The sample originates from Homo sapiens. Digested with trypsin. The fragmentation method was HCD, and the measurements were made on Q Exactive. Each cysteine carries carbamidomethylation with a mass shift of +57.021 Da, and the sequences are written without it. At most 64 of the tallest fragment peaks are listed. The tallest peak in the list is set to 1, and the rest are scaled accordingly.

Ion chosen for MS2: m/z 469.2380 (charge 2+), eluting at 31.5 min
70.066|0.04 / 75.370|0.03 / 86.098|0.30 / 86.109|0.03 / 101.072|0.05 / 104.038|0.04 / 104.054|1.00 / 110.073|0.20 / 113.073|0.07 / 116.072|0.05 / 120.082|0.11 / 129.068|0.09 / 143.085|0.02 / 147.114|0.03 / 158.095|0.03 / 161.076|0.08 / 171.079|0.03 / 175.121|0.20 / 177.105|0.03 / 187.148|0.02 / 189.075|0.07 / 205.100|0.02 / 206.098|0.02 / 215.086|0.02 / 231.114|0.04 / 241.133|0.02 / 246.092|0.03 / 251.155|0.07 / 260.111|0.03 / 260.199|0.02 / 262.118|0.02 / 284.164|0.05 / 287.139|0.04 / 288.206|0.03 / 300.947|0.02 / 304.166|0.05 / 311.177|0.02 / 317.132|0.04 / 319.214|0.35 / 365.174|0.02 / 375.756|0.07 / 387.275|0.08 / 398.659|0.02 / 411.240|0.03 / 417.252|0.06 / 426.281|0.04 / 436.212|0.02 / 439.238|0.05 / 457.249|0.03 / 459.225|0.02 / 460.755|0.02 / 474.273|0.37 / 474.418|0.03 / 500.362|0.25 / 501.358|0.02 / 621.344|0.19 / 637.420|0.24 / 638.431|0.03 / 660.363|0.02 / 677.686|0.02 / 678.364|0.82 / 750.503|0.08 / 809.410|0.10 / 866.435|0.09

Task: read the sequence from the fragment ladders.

The precursor has m/z 469.2380 and charge 2+, which gives a neutral mass of 936.461 Da.

y series (read from the C-terminus; start 19.018, water plus a proton):
y1 175.121: +156.103 = R
y2 304.166: +129.045 = E
y3 417.252: +113.086 = L/I
y4 474.273: +57.021 = G
y5 621.344: +147.071 = F
y6 678.364: +57.020 = G
y7 809.410: +131.046 = M
y8 866.435: +57.025 = G
MH+ - last y ion: 71.03 = A

From a start of one proton (1.007), the b ions read from the N-terminal end:
b(n) 129.068: +128.061 = a gap that may be Q, or A + G (this step gives no order)
b(n) 260.111: +131.043 = M
b(n) 317.132: +57.021 = G

We match the spectrum to AGMGFGLER, calculated mass 936.449 Da. The masses do not tell L from I, so that choice is not read from the ladders.

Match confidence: confident
Assignments: [(104.054, "imm(M)"), (678.364, "y6"), (474.273, "y4"), (86.098, "imm(L/I)"), (175.121, "y1"), (621.344, "y5"), (120.082, "imm(F)"), (809.410, "y7"), (866.435, "y8"), (129.068, "b2"), (417.252, "y3"), (304.166, "y2"), (101.072, "a2"), (317.132, "b4"), (287.139, "y2-NH3"), (260.111, "b3"), (457.249, "y4-NH3"), (158.095, "y1-NH3"), (177.105, "internal GF-CO"), (311.177, "y5++"), (660.363, "y6-H2O"), (205.100, "internal GF")]